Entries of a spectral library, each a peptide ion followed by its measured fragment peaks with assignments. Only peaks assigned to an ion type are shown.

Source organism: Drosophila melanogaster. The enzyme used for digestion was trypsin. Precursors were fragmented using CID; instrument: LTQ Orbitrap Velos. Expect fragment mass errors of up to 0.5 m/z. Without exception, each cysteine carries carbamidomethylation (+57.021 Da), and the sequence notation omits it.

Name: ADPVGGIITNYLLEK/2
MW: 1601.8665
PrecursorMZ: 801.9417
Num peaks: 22
440.3 4 b5
497.3 2 b6
610.4 11 b7
611.4 3 b7 M+1
665.4 3 y5
709.2 100 y13^2+
723.5 11 b8
724.5 2 b8 M+1
757.5 2 y14-18^2+
824.6 3 b9
880.5 20 y7
881.6 7 y7 M+1
938.5 2 b10
993.5 34 y8
994.6 15 y8 M+1
1106.7 6 y9
1107.7 3 y9 M+1
1163.7 13 y10
1164.7 5 y10 M+1
1214.7 2 b12
1220.7 31 y11
1221.7 13 y11 M+1
Match confidence: near certain